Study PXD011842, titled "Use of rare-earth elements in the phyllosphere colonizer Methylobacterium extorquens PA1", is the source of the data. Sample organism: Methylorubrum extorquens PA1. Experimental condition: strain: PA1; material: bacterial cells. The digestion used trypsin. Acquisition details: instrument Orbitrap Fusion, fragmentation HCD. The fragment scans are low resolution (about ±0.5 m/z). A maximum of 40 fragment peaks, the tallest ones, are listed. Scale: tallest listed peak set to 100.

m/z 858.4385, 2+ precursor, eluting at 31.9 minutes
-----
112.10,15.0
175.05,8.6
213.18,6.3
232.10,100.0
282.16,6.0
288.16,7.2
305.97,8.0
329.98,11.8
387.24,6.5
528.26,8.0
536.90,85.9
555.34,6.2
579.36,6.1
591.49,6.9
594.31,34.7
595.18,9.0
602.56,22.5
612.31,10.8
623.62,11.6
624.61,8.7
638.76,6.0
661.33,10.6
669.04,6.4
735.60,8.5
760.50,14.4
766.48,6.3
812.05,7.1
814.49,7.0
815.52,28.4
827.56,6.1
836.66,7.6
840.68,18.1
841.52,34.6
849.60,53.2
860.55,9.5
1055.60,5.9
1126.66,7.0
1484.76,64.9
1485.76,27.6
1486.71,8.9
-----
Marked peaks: y1 at 175.05, y2 at 232.10, y7 at 661.33, y8 at 760.50, y11 2+ at 536.90, y12 2+ at 594.31, b2 at 213.18, b12 at 1126.66, b16 at 1484.76, b3-H2O at 282.16, prec-H2O 2+ at 849.60, b16 M+1 at 1485.76
Best match: LVSGGDDGRVVATAADGR 0.90
Modifications: none
Molecular formula: C69H118N24O27
Explained intensity: 58%
Backbone bonds with an ion: 8 of 17
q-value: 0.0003
Observed mass: 1714.862 Da